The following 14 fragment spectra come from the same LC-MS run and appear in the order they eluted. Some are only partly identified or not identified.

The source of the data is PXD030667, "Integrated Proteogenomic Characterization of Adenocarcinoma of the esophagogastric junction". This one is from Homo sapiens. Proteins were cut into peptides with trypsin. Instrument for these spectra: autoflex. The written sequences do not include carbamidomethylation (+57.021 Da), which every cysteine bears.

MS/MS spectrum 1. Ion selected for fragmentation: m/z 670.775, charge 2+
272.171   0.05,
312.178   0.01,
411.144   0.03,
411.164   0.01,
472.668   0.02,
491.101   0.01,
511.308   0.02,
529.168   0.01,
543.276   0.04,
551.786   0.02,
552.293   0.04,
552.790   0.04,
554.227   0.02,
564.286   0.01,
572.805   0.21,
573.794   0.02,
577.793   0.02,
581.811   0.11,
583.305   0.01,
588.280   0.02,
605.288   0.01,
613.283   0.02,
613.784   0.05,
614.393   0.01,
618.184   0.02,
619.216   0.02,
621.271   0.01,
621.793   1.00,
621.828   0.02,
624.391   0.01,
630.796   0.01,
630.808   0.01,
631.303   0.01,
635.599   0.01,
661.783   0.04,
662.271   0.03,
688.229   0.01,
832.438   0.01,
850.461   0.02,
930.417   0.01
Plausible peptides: {"S[+79.9663]RS[+79.9663]PSHTRPR": 0.35, "SRS[+79.9663]PSHT[+79.9663]RPR": 0.05, "S[+79.9663]RSPSHT[+79.9663]RPR": 0.05}
The fragments leave the site open.
Neutral mass: 1339.535 Da
Interpreted peaks, taking the likeliest candidate:
  272.17 y(2)
  491.10 b(3)
  511.31 y(4)-18
  621.79 prec-98^2
  661.78 prec-18^2
  662.27 prec-17^2
  832.44 y(7)-18
  850.46 y(7)

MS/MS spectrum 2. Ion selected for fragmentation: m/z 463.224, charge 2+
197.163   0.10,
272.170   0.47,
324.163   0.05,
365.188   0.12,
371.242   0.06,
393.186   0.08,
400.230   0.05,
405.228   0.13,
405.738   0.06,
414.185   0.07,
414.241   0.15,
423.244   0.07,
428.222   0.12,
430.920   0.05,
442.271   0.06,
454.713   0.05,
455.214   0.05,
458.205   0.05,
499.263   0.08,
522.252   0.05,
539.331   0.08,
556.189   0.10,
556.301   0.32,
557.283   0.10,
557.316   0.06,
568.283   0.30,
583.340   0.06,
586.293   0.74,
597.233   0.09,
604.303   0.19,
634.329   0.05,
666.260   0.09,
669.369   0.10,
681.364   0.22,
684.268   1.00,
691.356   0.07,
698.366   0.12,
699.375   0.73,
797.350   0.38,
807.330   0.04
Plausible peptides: {"KLSASS[+79.9663]PR": 0.95}
Cleavages seen: 4 of 7
Protein's organism: Homo sapiens
Neutral mass: 924.433 Da
Interpreted peaks:
  272.17 y(2)
  414.24 prec-98^2
  428.22 y(4)-98
  454.71 prec-17^2
  455.21 prec-17^2 iso1
  499.26 y(5)-98
  556.30 b(6)-98
  586.29 y(6)-98
  597.23 y(5)
  666.26 y(6)-18
  684.27 y(6)
  699.38 y(7)-98
  797.35 y(7)

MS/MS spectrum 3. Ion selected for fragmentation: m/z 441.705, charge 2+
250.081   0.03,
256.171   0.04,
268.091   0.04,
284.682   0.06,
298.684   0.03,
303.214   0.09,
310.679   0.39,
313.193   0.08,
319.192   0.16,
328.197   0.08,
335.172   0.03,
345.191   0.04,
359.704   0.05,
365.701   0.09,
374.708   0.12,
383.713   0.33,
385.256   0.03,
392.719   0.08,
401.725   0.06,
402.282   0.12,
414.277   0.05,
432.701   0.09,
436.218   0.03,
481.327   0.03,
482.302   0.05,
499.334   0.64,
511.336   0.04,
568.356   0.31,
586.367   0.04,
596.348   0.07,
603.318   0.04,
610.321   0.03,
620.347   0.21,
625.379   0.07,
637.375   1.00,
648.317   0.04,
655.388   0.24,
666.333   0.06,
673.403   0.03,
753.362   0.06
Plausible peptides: {"[+42.0106]-SSS[+79.9663]PVKR": 0.99}
Cleavages seen: 5 of 6
Protein's organism: Homo sapiens
Neutral mass: 881.395 Da
Interpreted peaks:
  284.68 y(5)-98^2
  303.21 y(2)
  328.20 y(6)-98^2
  385.26 y(3)-17
  392.72 prec-98^2
  402.28 y(3)
  432.70 prec-18^2
  481.33 y(4)-18
  499.33 y(4)
  568.36 y(5)-98
  610.32 b(6)-98
  648.32 y(5)-18
  655.39 y(6)-98
  666.33 y(5)
  753.36 y(6)

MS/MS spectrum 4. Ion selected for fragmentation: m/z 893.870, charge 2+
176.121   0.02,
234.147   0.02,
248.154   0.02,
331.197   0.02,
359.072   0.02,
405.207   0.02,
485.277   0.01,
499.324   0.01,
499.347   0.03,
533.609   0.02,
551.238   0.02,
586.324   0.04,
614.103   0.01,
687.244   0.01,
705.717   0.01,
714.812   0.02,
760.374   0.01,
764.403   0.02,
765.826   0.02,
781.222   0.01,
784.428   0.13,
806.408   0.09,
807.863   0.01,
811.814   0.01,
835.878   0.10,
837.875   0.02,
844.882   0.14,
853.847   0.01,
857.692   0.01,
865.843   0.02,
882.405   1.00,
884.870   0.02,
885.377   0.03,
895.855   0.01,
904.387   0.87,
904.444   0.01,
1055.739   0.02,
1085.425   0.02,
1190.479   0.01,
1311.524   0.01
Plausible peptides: {"GKAESSEDETS[+79.9663]SPAPSK": 0.35, "GKAESSEDET[+79.9663]SSPAPSK": 0.15, "GKAES[+79.9663]SEDETSSPAPSK": 0.15, "GKAESSEDETSS[+79.9663]PAPSK": 0.15}
The fragments leave the site open.
Neutral mass: 1785.725 Da
Interpreted peaks, taking the likeliest candidate:
  234.15 y(2)
  331.20 y(3)
  586.32 y(6)
  811.81 b(16)-18^2
  844.88 prec-98^2
  884.87 prec-18^2
  885.38 prec-18^2 iso1
  1190.48 b(12)-98

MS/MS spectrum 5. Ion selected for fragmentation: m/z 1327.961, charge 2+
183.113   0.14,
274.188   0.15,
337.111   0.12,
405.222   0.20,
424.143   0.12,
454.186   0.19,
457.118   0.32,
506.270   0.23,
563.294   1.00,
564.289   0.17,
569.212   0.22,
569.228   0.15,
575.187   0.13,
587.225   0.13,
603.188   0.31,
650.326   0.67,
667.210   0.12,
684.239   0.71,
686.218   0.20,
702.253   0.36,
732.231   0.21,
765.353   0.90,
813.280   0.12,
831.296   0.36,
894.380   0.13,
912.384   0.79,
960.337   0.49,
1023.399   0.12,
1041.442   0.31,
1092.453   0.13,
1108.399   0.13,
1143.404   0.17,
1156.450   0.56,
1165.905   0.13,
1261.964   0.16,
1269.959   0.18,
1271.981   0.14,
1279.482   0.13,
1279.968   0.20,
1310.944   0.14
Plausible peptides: {"EVDQDDEENS[+79.9663]EEDEM[+15.9949]DSGTMVR": 0.99}
Cleavages seen: 13 of 21
Protein's organism: Homo sapiens
Neutral mass: 2653.907 Da
Interpreted peaks:
  274.19 y(2)
  405.22 y(3)
  454.19 b(4)-18
  506.27 y(4)
  563.29 y(5)
  569.21 b(5)-18
  587.23 b(5)
  650.33 y(6)
  684.24 b(6)-18
  702.25 b(6)
  765.35 y(7)
  813.28 b(7)-18
  831.30 b(7)
  894.38 y(8)-18
  912.38 y(8)
  960.34 b(8)
  1023.40 y(9)-18
  1041.44 y(9)
  1092.45 y(10)-64
  1143.40 b(10)-98
  1156.45 y(10)

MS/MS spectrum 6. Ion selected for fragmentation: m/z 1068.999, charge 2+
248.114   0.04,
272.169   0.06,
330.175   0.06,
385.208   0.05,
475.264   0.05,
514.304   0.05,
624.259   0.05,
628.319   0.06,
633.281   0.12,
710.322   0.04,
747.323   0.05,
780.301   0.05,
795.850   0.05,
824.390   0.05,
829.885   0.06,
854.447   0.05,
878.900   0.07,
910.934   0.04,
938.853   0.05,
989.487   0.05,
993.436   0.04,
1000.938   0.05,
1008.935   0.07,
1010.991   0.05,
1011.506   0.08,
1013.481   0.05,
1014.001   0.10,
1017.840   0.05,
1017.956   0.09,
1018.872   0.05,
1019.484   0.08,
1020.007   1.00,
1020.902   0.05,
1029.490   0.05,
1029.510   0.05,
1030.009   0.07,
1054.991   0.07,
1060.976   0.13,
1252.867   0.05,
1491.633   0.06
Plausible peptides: {"MSVPGRPAGEEPPAQPPS[+79.9663]PR": 0.60}
Neutral mass: 2135.983 Da
Interpreted peaks:
  272.17 y(2)
  628.32 b(6)
  633.28 y(5)
  824.39 y(15)-18^2
  1020.01 prec-98^2

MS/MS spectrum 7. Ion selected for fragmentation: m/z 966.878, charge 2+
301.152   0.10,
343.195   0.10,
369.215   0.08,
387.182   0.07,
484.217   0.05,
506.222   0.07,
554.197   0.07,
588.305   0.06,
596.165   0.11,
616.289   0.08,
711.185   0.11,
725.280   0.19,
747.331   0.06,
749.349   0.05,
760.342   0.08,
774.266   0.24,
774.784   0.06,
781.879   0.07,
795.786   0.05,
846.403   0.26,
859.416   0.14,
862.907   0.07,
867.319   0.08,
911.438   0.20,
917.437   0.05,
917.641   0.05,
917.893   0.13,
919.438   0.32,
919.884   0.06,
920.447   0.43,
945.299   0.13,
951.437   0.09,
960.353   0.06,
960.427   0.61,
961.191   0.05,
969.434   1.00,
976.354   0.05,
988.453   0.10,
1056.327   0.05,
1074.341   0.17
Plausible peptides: {"ISAAASDSGVESFDEGS[+79.9663]SH": 0.45, "ISAAASDSGVESFDEGSS[+79.9663]H": 0.45}
The fragments leave the site open.
Protein's organism: Homo sapiens
Neutral mass: 1931.741 Da
Interpreted peaks, taking the likeliest candidate:
  343.20 b(4)
  596.17 y(5)
  616.29 b(7)
  711.19 y(6)
  760.34 b(9)
  795.79 y(15)^2
  859.42 b(10)
  917.89 prec-98^2
  945.30 y(8)
  976.35 y(9)-98
  988.45 b(11)
  1056.33 y(9)-18
  1074.34 y(9)

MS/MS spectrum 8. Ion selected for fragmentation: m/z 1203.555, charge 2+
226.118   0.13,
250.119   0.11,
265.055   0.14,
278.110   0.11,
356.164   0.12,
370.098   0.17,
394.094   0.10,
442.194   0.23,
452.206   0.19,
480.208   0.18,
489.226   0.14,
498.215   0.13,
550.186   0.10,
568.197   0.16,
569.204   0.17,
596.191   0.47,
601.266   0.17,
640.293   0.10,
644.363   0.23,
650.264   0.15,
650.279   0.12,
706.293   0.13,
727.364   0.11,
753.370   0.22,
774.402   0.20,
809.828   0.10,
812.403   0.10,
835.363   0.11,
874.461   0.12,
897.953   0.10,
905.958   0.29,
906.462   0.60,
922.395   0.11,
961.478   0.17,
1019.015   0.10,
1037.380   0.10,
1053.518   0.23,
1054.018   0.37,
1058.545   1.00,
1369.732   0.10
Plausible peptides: {"TTS[+79.9663]PEPQESPTLPSTEGQVVNK": 0.85}
Cleavages seen: 7 of 21
Protein's organism: Homo sapiens
Neutral mass: 2405.095 Da
Interpreted peaks:
  226.12 internal PQ
  370.10 b(3)
  442.19 internal PQES
  498.22 b(5)-98
  568.20 a(5)
  596.19 b(5)
  640.29 internal PQESPT
  644.36 y(6)
  874.46 y(8)
  905.96 y(17)^2
  906.46 y(17)^2 iso1
  961.48 y(9)
  1019.02 y(19)^2
  1037.38 b(9)
  1053.52 y(20)-98^2
  1054.02 y(20)-98^2 iso1
  1058.55 y(10)
  1369.73 y(13)

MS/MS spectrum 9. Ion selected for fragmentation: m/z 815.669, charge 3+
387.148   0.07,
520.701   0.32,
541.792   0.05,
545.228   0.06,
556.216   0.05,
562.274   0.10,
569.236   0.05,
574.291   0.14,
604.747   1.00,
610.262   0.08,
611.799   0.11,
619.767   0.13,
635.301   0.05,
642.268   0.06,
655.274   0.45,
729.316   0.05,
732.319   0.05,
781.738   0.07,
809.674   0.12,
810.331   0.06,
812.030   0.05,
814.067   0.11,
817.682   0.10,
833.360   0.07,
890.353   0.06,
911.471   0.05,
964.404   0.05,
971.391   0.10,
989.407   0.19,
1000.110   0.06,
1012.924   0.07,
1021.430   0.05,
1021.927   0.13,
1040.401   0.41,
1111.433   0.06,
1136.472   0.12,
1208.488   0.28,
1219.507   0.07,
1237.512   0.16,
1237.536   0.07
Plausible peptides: {"ETSSPGTDDVFTPAPSDS[+79.9663]PSSQR": 0.80, "ETSSPGTDDVFTPAPS[+79.9663]DSPSSQR": 0.10}
The fragments leave the site open.
Protein's organism: Homo sapiens
Neutral mass: 2443.985 Da
Interpreted peaks, taking the likeliest candidate:
  387.15 b(4)-18
  520.70 y(9)^2
  556.22 y(10)^2
  574.29 y(5)
  604.75 y(11)^2
  642.27 b(7)-18
  655.27 y(12)^2
  809.67 prec-18^3
  971.39 b(10)-18
  989.41 b(10)
  1040.40 y(9)
  1111.43 y(10)
  1136.47 b(11)
  1208.49 y(11)
  1219.51 b(12)-18
  1237.51 b(12)

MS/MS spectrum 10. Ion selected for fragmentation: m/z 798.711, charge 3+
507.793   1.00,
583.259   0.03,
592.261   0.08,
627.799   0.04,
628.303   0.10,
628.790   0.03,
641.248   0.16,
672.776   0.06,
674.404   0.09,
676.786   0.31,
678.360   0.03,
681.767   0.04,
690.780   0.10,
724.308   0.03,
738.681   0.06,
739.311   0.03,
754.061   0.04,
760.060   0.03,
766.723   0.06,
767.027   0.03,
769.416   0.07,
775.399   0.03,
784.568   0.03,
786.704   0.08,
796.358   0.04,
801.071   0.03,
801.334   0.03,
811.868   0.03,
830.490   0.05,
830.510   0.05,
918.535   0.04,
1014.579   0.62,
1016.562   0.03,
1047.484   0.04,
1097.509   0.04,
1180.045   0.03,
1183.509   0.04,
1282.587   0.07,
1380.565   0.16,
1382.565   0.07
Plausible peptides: {"VTTVAS[+79.9663]HTSDSDVPSGVTEVVVK": 0.30, "VTTVASHTS[+79.9663]DSDVPSGVTEVVVK": 0.20, "VTTVASHTSDS[+79.9663]DVPSGVTEVVVK": 0.15, "VTT[+79.9663]VASHTSDSDVPSGVTEVVVK": 0.10}
The fragments leave the site open.
Neutral mass: 2393.111 Da
Interpreted peaks, taking the likeliest candidate:
  507.79 y(10)^2
  592.26 b(12)-98^2
  641.25 b(12)^2
  674.40 y(6)
  678.36 b(7)-98
  681.77 b(13)-18^2
  690.78 b(13)^2
  739.31 b(14)^2
  811.87 b(17)-98^2
  830.49 y(8)
  1014.58 y(10)
  1097.51 y(21)^2
  1183.51 b(12)-98
  1282.59 b(13)-98
  1380.57 b(13)

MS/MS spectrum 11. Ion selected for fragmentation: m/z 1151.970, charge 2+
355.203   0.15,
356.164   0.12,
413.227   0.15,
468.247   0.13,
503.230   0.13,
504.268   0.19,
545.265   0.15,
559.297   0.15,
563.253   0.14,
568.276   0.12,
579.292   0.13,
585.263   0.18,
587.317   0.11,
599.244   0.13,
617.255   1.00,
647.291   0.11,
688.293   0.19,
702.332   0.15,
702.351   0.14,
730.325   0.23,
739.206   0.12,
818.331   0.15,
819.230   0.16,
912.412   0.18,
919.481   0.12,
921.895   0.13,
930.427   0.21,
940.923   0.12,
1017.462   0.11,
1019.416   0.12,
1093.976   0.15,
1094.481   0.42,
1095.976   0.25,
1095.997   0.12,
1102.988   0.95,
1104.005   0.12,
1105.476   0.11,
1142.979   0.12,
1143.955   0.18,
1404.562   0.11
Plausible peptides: {"[-17.0265]-QKDFDIAEQNESS[+79.9663]DEESLR": 0.25, "[-17.0265]-QKDFDIAEQNESSDEES[+79.9663]LR": 0.15, "[-17.0265]-QKDFDIAEQNES[+79.9663]SDEESLR": 0.15}
The fragments leave the site open.
Neutral mass: 2301.925 Da
Interpreted peaks, taking the likeliest candidate:
  504.27 y(4)
  599.24 b(5)-18
  617.26 b(5)
  730.33 y(6)-18
  912.41 b(8)-18
  930.43 b(8)
  1102.99 prec-98^2
  1142.98 prec-18^2
  1404.56 y(12)-98

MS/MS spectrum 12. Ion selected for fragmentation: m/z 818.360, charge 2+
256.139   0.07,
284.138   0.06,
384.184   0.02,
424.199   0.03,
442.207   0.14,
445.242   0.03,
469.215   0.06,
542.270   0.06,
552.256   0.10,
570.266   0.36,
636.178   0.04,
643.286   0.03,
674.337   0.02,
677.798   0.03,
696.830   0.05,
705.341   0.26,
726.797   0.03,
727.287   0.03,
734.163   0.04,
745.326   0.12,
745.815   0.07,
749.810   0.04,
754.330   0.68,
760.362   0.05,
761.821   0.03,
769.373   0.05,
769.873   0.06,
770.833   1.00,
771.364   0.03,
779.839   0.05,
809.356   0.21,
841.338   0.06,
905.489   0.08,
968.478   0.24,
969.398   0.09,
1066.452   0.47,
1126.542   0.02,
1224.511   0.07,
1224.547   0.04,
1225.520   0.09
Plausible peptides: {"GAPWGTPGAS[+79.9663]QEELR": 0.99}
Cleavages seen: 7 of 14
Protein's organism: Homo sapiens
Neutral mass: 1634.705 Da
Interpreted peaks:
  284.14 internal PW
  442.21 internal PWGT
  469.22 b(5)
  542.27 a(6)
  552.26 b(6)-18
  570.27 b(6)
  674.34 y(5)
  705.34 y(13)-98^2
  745.33 y(13)-18^2
  745.82 y(13)-17^2
  754.33 y(13)^2
  769.37 prec-98^2
  769.87 prec-98^2 iso1
  809.36 prec-18^2
  841.34 y(6)
  968.48 y(9)-98
  969.40 y(8)
  1066.45 y(9)
  1126.54 y(11)-98
  1224.51 y(11)
  1225.52 y(11) iso1

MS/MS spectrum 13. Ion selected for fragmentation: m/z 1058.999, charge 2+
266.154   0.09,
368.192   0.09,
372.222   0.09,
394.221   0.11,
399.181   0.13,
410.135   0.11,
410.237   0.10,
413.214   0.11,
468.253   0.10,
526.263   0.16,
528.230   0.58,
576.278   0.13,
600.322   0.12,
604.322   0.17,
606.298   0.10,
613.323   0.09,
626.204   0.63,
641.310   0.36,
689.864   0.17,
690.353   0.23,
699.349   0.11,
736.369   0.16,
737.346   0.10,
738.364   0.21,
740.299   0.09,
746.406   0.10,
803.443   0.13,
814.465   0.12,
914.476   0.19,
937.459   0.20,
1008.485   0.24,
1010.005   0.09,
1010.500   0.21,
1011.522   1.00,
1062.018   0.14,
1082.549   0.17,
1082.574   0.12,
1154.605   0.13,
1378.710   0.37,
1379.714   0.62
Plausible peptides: {"S[+79.9663]ESLELPQAAPPQIYHEK": 0.95}
Cleavages seen: 7 of 17
Protein's organism: Homo sapiens
Neutral mass: 2115.983 Da
Interpreted peaks:
  368.19 internal PQAA
  399.18 b(4)-98
  410.24 internal LPQA
  413.21 y(3)
  528.23 b(5)-98
  576.28 y(4)
  626.20 b(5)
  641.31 b(6)-98
  689.86 y(12)^2
  738.36 b(7)-98
  746.41 y(13)^2
  914.48 y(7)
  937.46 b(9)-98
  1008.49 b(10)-98
  1010.01 prec-98^2
  1010.50 prec-98^2 iso1
  1011.52 y(8)
  1082.57 y(9)
  1378.71 y(12)

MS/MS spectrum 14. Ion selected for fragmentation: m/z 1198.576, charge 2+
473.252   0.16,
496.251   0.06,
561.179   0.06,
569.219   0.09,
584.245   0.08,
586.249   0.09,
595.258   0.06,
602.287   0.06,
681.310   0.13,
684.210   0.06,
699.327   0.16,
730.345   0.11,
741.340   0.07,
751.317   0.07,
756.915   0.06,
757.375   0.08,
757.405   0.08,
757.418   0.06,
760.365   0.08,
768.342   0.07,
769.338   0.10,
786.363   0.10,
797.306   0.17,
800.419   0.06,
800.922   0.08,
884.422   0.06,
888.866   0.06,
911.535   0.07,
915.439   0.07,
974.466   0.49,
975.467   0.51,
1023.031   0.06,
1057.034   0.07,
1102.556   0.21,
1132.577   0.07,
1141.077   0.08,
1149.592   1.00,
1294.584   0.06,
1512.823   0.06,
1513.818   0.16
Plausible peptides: {"S[+79.9663]VSTDNLSPSLLKPFQEGPSGR": 0.40, "SVS[+79.9663]TDNLSPSLLKPFQEGPSGR": 0.30, "SVST[+79.9663]DNLSPSLLKPFQEGPSGR": 0.15}
The fragments leave the site open.
Protein's organism: Homo sapiens
Neutral mass: 2395.137 Da
Interpreted peaks, taking the likeliest candidate:
  473.25 y(5)
  586.25 b(6)-98
  602.29 y(6)
  684.21 b(6)
  699.33 b(7)-98
  730.35 y(7)
  756.92 y(14)^2
  757.42 y(14)^2 iso1
  760.37 b(14)^2
  786.36 b(8)-98
  797.31 b(7)
  800.42 y(15)^2
  800.92 y(15)^2 iso1
  974.47 y(9)
  975.47 y(9) iso1
  1057.03 y(20)-17^2
  1102.56 y(10)
  1149.59 prec-98^2
  1294.58 b(12)
  1512.82 y(14)